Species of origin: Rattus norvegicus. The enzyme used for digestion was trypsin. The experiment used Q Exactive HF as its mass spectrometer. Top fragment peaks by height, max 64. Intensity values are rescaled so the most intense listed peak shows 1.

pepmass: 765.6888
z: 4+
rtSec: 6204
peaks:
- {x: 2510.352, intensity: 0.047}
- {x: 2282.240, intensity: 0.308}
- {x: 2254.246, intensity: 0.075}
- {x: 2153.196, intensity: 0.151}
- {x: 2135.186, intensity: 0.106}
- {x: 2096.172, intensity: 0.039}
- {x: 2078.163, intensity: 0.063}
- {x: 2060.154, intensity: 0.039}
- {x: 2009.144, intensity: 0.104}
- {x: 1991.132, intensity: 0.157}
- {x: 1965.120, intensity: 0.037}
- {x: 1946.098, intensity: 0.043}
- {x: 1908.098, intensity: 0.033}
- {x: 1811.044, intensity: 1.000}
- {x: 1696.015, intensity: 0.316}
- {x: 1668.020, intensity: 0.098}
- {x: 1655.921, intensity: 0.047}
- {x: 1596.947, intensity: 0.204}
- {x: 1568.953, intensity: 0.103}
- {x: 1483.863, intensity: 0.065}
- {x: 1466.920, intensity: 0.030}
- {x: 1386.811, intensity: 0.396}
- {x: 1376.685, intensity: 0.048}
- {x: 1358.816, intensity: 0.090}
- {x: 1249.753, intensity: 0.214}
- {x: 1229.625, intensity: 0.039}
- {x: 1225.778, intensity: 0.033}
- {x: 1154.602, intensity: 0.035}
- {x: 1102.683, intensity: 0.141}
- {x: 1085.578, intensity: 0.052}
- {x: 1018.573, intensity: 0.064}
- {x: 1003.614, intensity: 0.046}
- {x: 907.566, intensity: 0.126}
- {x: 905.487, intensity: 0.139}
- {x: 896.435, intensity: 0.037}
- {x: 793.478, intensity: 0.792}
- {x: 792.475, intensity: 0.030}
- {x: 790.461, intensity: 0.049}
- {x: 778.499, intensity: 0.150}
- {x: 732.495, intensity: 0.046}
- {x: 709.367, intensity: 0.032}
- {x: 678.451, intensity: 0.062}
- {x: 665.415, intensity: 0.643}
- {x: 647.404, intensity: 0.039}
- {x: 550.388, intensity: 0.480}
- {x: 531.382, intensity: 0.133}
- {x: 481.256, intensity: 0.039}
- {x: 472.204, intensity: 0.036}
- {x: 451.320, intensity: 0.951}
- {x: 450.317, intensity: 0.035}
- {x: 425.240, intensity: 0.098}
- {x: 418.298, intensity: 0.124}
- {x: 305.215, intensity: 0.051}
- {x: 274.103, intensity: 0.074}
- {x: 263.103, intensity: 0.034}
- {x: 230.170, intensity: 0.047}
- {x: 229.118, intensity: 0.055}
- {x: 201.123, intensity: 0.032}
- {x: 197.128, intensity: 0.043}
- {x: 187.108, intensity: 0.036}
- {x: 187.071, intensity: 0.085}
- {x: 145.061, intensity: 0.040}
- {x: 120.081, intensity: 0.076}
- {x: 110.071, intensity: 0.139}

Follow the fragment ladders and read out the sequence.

Precursor (4+) at m/z 765.6888: neutral mass 3058.726 Da.

y series from the C-terminal end, starting value H2O + H+ (19.018):
y1 451.320: +432.302 = K(+304.21)
y2 550.388: +99.068 = V
y3 665.415: +115.027 = D
y4 778.499: +113.084 = L/I
Step from the final y ion to the whole peptide (MH+): 2281.23 = a gap, not read here

b series, N-terminal end first, starting from the mass of a proton (1.007):
b1 418.298: +417.291 = L/I with the terminal +304.21
b2 531.382: +113.084 = L/I
b3 678.451: +147.069 = F
b4 793.478: +115.027 = D
b6 1003.614: +210.136 = possibly L/I + P (order not shown)
b7 1102.683: +99.069 = V
b8 1249.753: +147.070 = F
b9 1386.811: +137.058 = H
b10 1483.863: +97.052 = P
b11 1596.947: +113.084 = L/I
b12 1696.015: +99.068 = V
b13 1811.044: +115.029 = D
b14 1908.098: +97.054 = P
b15 2009.144: +101.046 = T
b16 2096.172: +87.028 = S
b17 2153.196: +57.024 = G
b18 2282.240: +129.044 = E
b20 2510.352: +228.112 = possibly D + L/I, or E + V, or M + P (order not shown)
Delta mass, final b ion to full peptide (MH+ minus water): 531.37 = possibly K(+304.21) + V (order not shown)

That gives [+304.2071]-LLFD<210.136>VFHPLVDPTSGELDVK[+304.2071]; these steps do not settle the rest. Each L may be isoleucine.

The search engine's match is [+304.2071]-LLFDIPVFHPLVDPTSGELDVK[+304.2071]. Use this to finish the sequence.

210.136 = IP (calculated 210.137)
Whole peptide: calculated 3058.724 Da, measured 3058.726.

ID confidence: high
Fragment assignments: 110.071 (imm H); 120.081 (imm F); 145.061 (internal SG); 187.071 (internal GE); 197.128 (internal PV); 201.123 (internal DI-CO); 229.118 (internal DI); 263.103 (internal FD); 274.103 (internal SGE); 305.215 (cleaved tag); 418.298 (b1); 425.240 (internal DIPV); 451.320 (y1); 472.204 (internal PTSGE); 481.256 (internal PVFH); 531.382 (b2); 550.388 (y2); 647.404 (y3-H2O); 665.415 (y3); 678.451 (b3); 778.499 (y4); 793.478 (b4); 1003.614 (b6); 1102.683 (b7); 1249.753 (b8); 1358.816 (a9); 1386.811 (b9); 1483.863 (b10); 1568.953 (a11); 1596.947 (b11); 1655.921 (y13-H2O); 1668.020 (a12); 1696.015 (b12); 1811.044 (b13); 1908.098 (b14); 1991.132 (b15-H2O); 2009.144 (b15); 2078.163 (b16-H2O); 2096.172 (b16); 2135.186 (b17-H2O); 2153.196 (b17); 2254.246 (a18); 2282.240 (b18); 2510.352 (b20)